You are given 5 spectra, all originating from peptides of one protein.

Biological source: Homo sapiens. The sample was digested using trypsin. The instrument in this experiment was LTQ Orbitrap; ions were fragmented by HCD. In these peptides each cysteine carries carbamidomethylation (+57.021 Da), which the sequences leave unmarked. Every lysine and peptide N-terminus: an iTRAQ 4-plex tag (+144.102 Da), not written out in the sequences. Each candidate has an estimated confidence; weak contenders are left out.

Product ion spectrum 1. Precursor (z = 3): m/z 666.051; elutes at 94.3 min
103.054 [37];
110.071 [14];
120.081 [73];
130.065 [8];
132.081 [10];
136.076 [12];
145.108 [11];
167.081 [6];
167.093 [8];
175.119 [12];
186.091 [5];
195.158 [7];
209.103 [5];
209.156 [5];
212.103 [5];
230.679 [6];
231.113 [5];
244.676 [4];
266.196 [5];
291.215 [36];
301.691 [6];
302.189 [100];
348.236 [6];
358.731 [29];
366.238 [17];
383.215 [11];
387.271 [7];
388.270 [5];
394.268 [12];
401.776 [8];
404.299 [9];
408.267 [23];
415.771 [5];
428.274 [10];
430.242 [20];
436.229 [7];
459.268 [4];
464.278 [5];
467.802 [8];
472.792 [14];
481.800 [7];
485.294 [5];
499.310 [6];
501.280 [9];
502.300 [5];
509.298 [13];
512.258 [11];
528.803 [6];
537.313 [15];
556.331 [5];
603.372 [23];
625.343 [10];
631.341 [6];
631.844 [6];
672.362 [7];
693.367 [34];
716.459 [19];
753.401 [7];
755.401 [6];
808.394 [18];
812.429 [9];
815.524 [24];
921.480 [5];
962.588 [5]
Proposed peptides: {"KADIVFLLDGSINFR": "99%"}
Matched peaks:
103.054 [37] <?>;
110.071 [14] <?>;
120.081 [73] <imm(F)>;
130.065 [8] <?>;
132.081 [10] <?>;
136.076 [12] <?>;
145.108 [11] <whole tag>;
167.081 [6] <?>;
167.093 [8] <?>;
175.119 [12] <y1>;
186.091 [5] <?>;
195.158 [7] <?>;
209.103 [5] <?>;
209.156 [5] <b1++>;
212.103 [5] <?>;
230.679 [6] <?>;
231.113 [5] <?>;
244.676 [4] <b2++>;
266.196 [5] <?>;
291.215 [36] <?>;
301.691 [6] <?>;
302.189 [100] <b3++>;
348.236 [6] <?>;
358.731 [29] <b4++>;
366.238 [17] <?>;
383.215 [11] <?>;
387.271 [7] <?>;
388.270 [5] <?>;
394.268 [12] <?>;
401.776 [8] <?>;
404.299 [9] <?>;
408.267 [23] <b5++>;
415.771 [5] <?>;
428.274 [10] <?>;
430.242 [20] <?>;
436.229 [7] <y3>;
459.268 [4] <?>;
464.278 [5] <?>;
467.802 [8] <?>;
472.792 [14] <b6-H2O++>;
481.800 [7] <b6++>;
485.294 [5] <?>;
499.310 [6] <?>;
501.280 [9] <?>;
502.300 [5] <?>;
509.298 [13] <?>;
512.258 [11] <?>;
528.803 [6] <?>;
537.313 [15] <?>;
556.331 [5] <?>;
603.372 [23] <b3>;
625.343 [10] <?>;
631.341 [6] <?>;
631.844 [6] <y11-H2O++>;
672.362 [7] <?>;
693.367 [34] <y6>;
716.459 [19] <b4>;
753.401 [7] <?>;
755.401 [6] <?>;
808.394 [18] <y7>;
812.429 [9] <?>;
815.524 [24] <b5>;
921.480 [5] <y8>;
962.588 [5] <b6>

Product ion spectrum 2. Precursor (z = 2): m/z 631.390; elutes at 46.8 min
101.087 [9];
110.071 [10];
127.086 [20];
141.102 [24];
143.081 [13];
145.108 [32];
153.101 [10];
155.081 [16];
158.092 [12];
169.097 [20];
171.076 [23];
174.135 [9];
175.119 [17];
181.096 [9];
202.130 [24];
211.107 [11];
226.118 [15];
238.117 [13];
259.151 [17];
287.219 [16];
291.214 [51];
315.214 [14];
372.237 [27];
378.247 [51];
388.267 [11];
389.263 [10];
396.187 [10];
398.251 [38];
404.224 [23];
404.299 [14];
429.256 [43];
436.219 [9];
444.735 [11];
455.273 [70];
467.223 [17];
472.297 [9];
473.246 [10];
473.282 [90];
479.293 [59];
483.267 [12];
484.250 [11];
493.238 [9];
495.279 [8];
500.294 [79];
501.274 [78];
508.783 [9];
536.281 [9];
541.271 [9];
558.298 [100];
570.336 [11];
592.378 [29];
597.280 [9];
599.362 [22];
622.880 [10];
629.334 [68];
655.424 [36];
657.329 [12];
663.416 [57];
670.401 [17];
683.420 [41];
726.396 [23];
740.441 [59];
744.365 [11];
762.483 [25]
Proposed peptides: {"NLQVALTSK": "99%"}
Matched peaks:
101.087 [9] <?>;
110.071 [10] <?>;
127.086 [20] <?>;
141.102 [24] <?>;
143.081 [13] <?>;
145.108 [32] <whole tag>;
153.101 [10] <?>;
155.081 [16] <?>;
158.092 [12] <?>;
169.097 [20] <?>;
171.076 [23] <?>;
174.135 [9] <?>;
175.119 [17] <?>;
181.096 [9] <?>;
202.130 [24] <?>;
211.107 [11] <?>;
226.118 [15] <?>;
238.117 [13] <?>;
259.151 [17] <b1>;
287.219 [16] <?>;
291.214 [51] <y1>;
315.214 [14] <?>;
372.237 [27] <b2>;
378.247 [51] <y2>;
388.267 [11] <?>;
389.263 [10] <?>;
396.187 [10] <?>;
398.251 [38] <?>;
404.224 [23] <?>;
404.299 [14] <?>;
429.256 [43] <?>;
436.219 [9] <?>;
444.735 [11] <?>;
455.273 [70] <?>;
467.223 [17] <?>;
472.297 [9] <a3>;
473.246 [10] <?>;
473.282 [90] <?>;
479.293 [59] <y3>;
483.267 [12] <b3-NH3>;
484.250 [11] <?>;
493.238 [9] <?>;
495.279 [8] <?>;
500.294 [79] <b3>;
501.274 [78] <?>;
508.783 [9] <?>;
536.281 [9] <?>;
541.271 [9] <?>;
558.298 [100] <?>;
570.336 [11] <?>;
592.378 [29] <y4>;
597.280 [9] <?>;
599.362 [22] <b4>;
622.880 [10] <prec-NH3++>;
629.334 [68] <?>;
655.424 [36] <?>;
657.329 [12] <?>;
663.416 [57] <y5>;
670.401 [17] <b5>;
683.420 [41] <?>;
726.396 [23] <?>;
740.441 [59] <?>;
744.365 [11] <?>;
762.483 [25] <y6>

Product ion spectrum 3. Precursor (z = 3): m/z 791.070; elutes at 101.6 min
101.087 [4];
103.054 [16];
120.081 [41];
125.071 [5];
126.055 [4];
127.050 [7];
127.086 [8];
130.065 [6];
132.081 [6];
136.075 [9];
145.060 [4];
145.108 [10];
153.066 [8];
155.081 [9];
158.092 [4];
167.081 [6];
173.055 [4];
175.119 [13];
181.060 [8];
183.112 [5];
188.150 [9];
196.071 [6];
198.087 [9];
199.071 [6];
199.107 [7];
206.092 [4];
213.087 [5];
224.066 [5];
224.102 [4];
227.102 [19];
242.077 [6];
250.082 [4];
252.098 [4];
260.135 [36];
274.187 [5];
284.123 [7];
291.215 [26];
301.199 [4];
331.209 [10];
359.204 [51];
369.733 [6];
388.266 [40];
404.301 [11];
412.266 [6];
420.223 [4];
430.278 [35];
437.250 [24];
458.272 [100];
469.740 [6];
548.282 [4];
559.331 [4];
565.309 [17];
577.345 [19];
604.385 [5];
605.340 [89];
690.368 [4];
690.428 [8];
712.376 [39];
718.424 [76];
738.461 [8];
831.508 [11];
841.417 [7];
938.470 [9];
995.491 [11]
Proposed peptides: {"DVVFLIDGSQSAGPEFQYVR": "99%"}
Matched peaks:
101.087 [4] <?>;
103.054 [16] <?>;
120.081 [41] <imm(F)>;
125.071 [5] <?>;
126.055 [4] <?>;
127.050 [7] <int. GS-H2O>;
127.086 [8] <int. GP-CO>;
130.065 [6] <?>;
132.081 [6] <?>;
136.075 [9] <imm(Y)>;
145.060 [4] <int. GS>;
145.108 [10] <whole tag>;
153.066 [8] <?>;
155.081 [9] <int. GP>;
158.092 [4] <y1-NH3>;
167.081 [6] <?>;
173.055 [4] <int. DG>;
175.119 [13] <y1>;
181.060 [8] <?>;
183.112 [5] <?>;
188.150 [9] <?>;
196.071 [6] <?>;
198.087 [9] <?>;
199.071 [6] <?>;
199.107 [7] <int. PE-CO>;
206.092 [4] <?>;
213.087 [5] <?>;
224.066 [5] <?>;
224.102 [4] <?>;
227.102 [19] <int. PE>;
242.077 [6] <?>;
250.082 [4] <?>;
252.098 [4] <?>;
260.135 [36] <b1>;
274.187 [5] <y2>;
284.123 [7] <int. GPE>;
291.215 [26] <?>;
301.199 [4] <?>;
331.209 [10] <a2>;
359.204 [51] <b2>;
369.733 [6] <?>;
388.266 [40] <?>;
404.301 [11] <?>;
412.266 [6] <?>;
420.223 [4] <y3-NH3>;
430.278 [35] <a3>;
437.250 [24] <y3>;
458.272 [100] <b3>;
469.740 [6] <y7++>;
548.282 [4] <y4-NH3>;
559.331 [4] <?>;
565.309 [17] <y4>;
577.345 [19] <a4>;
604.385 [5] <?>;
605.340 [89] <b4>;
690.368 [4] <?>;
690.428 [8] <a5>;
712.376 [39] <y5>;
718.424 [76] <b5>;
738.461 [8] <?>;
831.508 [11] <b6>;
841.417 [7] <y6>;
938.470 [9] <y7>;
995.491 [11] <y8>

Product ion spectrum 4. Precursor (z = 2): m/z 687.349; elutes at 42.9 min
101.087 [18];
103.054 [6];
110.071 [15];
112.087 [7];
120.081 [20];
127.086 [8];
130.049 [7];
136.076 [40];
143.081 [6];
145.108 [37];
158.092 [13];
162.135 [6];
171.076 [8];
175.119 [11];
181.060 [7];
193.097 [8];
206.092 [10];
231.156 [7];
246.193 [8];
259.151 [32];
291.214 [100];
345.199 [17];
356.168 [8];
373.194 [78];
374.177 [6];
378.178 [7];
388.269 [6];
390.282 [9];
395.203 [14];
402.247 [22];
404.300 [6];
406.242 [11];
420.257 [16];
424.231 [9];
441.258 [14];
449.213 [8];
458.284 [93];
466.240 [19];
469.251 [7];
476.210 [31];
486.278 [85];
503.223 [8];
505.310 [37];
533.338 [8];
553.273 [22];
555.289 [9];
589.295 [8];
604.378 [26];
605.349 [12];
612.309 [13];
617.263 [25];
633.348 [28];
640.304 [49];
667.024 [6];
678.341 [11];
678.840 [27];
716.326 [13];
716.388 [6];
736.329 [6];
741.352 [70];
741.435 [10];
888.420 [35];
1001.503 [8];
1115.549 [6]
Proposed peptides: {"NNLFTSSAGYR": "99%"}
Matched peaks:
101.087 [18] <?>;
103.054 [6] <?>;
110.071 [15] <?>;
112.087 [7] <imm(R-NH3)>;
120.081 [20] <imm(F)>;
127.086 [8] <?>;
130.049 [7] <?>;
136.076 [40] <imm(Y)>;
143.081 [6] <?>;
145.108 [37] <whole tag>;
158.092 [13] <y1-NH3>;
162.135 [6] <?>;
171.076 [8] <?>;
175.119 [11] <y1>;
181.060 [7] <?>;
193.097 [8] <?>;
206.092 [10] <?>;
231.156 [7] <a1>;
246.193 [8] <?>;
259.151 [32] <b1>;
291.214 [100] <?>;
345.199 [17] <a2>;
356.168 [8] <b2-NH3>;
373.194 [78] <b2>;
374.177 [6] <?>;
378.178 [7] <y3-NH3>;
388.269 [6] <?>;
390.282 [9] <?>;
395.203 [14] <y3>;
402.247 [22] <?>;
404.300 [6] <?>;
406.242 [11] <?>;
420.257 [16] <?>;
424.231 [9] <?>;
441.258 [14] <?>;
449.213 [8] <y4-NH3>;
458.284 [93] <a3>;
466.240 [19] <y4>;
469.251 [7] <b3-NH3>;
476.210 [31] <?>;
486.278 [85] <b3>;
503.223 [8] <?>;
505.310 [37] <?>;
533.338 [8] <?>;
553.273 [22] <y5>;
555.289 [9] <?>;
589.295 [8] <?>;
604.378 [26] <?>;
605.349 [12] <a4>;
612.309 [13] <?>;
617.263 [25] <?>;
633.348 [28] <b4>;
640.304 [49] <y6>;
667.024 [6] <?>;
678.341 [11] <prec-H2O++>;
678.840 [27] <prec-NH3++>;
716.326 [13] <?>;
716.388 [6] <b5-H2O>;
736.329 [6] <?>;
741.352 [70] <y7>;
741.435 [10] <?>;
888.420 [35] <y8>;
1001.503 [8] <y9>;
1115.549 [6] <y10>

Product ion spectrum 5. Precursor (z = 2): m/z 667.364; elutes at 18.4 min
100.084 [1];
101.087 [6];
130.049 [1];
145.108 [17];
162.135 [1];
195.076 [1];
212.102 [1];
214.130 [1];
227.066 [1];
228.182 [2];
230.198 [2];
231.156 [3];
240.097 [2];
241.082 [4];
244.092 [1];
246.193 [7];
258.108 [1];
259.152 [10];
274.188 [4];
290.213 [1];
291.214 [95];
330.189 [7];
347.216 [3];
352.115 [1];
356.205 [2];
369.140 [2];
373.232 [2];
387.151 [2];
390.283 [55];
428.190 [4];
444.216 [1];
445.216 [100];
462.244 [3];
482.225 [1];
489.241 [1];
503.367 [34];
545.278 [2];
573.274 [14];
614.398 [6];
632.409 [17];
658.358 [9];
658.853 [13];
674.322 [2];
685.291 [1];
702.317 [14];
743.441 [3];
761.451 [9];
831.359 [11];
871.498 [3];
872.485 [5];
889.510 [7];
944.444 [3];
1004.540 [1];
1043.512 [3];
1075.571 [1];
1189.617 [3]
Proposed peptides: {"NADQEELVK": "99%"}
Matched peaks:
100.084 [1] <?>;
101.087 [6] <?>;
130.049 [1] <?>;
145.108 [17] <whole tag>;
162.135 [1] <?>;
195.076 [1] <?>;
212.102 [1] <?>;
214.130 [1] <?>;
227.066 [1] <?>;
228.182 [2] <?>;
230.198 [2] <?>;
231.156 [3] <a1>;
240.097 [2] <int. QE-H2O>;
241.082 [4] <?>;
244.092 [1] <int. DQ>;
246.193 [7] <?>;
258.108 [1] <int. QE>;
259.152 [10] <b1>;
274.188 [4] <y1-NH3>;
290.213 [1] <?>;
291.214 [95] <y1>;
330.189 [7] <b2>;
347.216 [3] <?>;
352.115 [1] <?>;
356.205 [2] <?>;
369.140 [2] <int. QEE-H2O>;
373.232 [2] <?>;
387.151 [2] <int. QEE>;
390.283 [55] <y2>;
428.190 [4] <b3-NH3>;
444.216 [1] <?>;
445.216 [100] <b3>;
462.244 [3] <?>;
482.225 [1] <?>;
489.241 [1] <?>;
503.367 [34] <y3>;
545.278 [2] <a4>;
573.274 [14] <b4>;
614.398 [6] <y4-H2O>;
632.409 [17] <y4>;
658.358 [9] <prec-H2O++>;
658.853 [13] <prec-NH3++>;
674.322 [2] <a5>;
685.291 [1] <b5-NH3>;
702.317 [14] <b5>;
743.441 [3] <y5-H2O>;
761.451 [9] <y5>;
831.359 [11] <b6>;
871.498 [3] <y6-H2O>;
872.485 [5] <y6-NH3>;
889.510 [7] <y6>;
944.444 [3] <b7>;
1004.540 [1] <y7>;
1043.512 [3] <b8>;
1075.571 [1] <y8>;
1189.617 [3] <?>

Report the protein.
Collagen alpha-3(VI) chain (COL6A3, P12111).